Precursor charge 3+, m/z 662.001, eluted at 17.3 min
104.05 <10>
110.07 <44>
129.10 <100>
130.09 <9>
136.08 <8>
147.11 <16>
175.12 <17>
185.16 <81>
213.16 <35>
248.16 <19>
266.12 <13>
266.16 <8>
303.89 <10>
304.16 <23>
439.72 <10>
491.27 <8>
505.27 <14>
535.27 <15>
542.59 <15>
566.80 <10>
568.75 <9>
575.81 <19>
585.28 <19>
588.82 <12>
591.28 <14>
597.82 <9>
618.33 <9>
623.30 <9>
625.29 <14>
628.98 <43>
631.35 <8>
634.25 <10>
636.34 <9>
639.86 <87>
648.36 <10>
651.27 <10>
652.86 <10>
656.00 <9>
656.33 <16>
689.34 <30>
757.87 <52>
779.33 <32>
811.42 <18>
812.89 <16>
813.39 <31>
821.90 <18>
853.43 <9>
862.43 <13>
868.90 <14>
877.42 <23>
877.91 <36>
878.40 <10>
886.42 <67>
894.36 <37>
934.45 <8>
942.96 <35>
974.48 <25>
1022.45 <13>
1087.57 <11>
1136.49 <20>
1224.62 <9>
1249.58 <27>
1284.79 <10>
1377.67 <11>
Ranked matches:
1. VLEQHKLNKDQW[Dioxidation]EER, probability 0.90
PTMs: dioxidation on W12
Molecular formula: C85H134N26O29
Theoretical neutral mass: 1982.9810 Da
Explained intensity: 59%
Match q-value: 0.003
Source protein: Moesin (MSN, P26038)
Observed mass: 1982.981 Da
Order not fixed by the main ion series: W12-E13
Annotation:
* 185.16 = a2
* 886.42 = y13++
* 757.87 = y11++
* 110.07 = imm H
* 628.98 = y14+++
* 894.36 = y6
* 877.91 = y13-NH3++
* 942.96 = y14++
* 213.16 = b2
* 779.33 = y5
* 813.39 = y12-NH3++
* 689.34 = y10++
* 1249.58 = y9
* 304.16 = y2
* 877.42 = y13-H2O++
* 1136.49 = y8
* 821.90 = y12++
* 175.12 = y1
* 656.33 = precursor-NH3+++
* 812.89 = y12-H2O++
* 591.28 = y13+++
* 625.29 = y9++
* 266.12 = internal QH
* 1022.45 = y7
* 1377.67 = y10
* 651.27 = y4
* 634.25 = y4-NH3
* 568.75 = y8++
* 656.00 = precursor-H2O+++
* 266.16 = internal HK
* 934.45 = y14-NH3++

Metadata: The analysed material came from Homo sapiens. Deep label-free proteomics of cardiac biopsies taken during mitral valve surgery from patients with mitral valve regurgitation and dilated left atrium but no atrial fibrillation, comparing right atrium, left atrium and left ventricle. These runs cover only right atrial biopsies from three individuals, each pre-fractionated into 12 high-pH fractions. Sample details: material: right atrium biopsy; clinical group: mitral valve regurgitation; fraction: 4. The proteins were cleaved with trypsin. Fragmentation: HCD; instrument: Q Exactive.